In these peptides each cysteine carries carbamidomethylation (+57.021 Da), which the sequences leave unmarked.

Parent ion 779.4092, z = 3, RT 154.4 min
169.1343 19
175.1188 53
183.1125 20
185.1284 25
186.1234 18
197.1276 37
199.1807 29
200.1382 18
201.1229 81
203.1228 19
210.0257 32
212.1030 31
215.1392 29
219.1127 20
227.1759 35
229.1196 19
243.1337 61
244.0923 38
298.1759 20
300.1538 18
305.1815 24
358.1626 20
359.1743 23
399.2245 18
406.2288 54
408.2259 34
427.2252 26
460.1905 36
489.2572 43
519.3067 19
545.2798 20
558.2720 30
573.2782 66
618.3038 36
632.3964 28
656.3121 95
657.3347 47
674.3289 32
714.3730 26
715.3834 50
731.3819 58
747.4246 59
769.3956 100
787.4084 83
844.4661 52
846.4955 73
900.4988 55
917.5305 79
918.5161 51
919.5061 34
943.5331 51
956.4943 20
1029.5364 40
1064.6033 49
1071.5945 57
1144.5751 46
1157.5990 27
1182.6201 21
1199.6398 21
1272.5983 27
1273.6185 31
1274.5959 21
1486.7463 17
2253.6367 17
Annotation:
y3 +SAK 305.1815
y4 +T 406.2288
y5 +I 519.3067
y6 +L 632.3964
y7 +D 747.4246
y8 +V 846.4955
y9 +A 917.5305
y10 +F 1064.6033
b4 460.1905
b5 +I 573.2782
b6 +T 674.3289
b7 +I 787.4084
b8 +L 900.4988
b9 +E 1029.5364
b10 +D 1144.5751
y2-H2O 200.1382
y2-NH3 201.1229
b6-H2O 656.3121
b7-H2O 769.3956
a5 545.2798
internal IT-H2O 197.1276
internal IL-CO 199.1807
internal PN 212.1030
internal IT 215.1392
internal FA 219.1127
internal IL 227.1759
internal DL 229.1196
internal LE 243.1337
internal DQ 244.0923
internal LED 358.1626
internal AVDL 399.2245
Match: (pyro)-QHPNITILEDQFAVDLITSAK
Match probability: 99%
Mods: cyclisation to pyroglutamate on the N-terminus | Chemical formula: C105H166N26O34 | Mass error: -0.1 ppm | Cleavages seen: 15 of 20 | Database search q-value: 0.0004 | Neutral mass: 2335.206 Da | Residues the ladder does not order: Q1-N4, S19-K21

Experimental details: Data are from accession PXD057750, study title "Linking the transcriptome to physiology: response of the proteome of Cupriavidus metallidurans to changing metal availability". The sample material stems from Cupriavidus metallidurans CH34. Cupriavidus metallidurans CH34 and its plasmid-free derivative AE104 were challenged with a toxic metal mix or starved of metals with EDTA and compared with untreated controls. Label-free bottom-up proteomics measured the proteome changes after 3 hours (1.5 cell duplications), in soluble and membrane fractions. Experimental condition: medium: Tris-buffered mineral salt medium with sodium gluconate. The peptides result from digestion with trypsin. Instrument and fragmentation method: Orbitrap Exploris 480, HCD.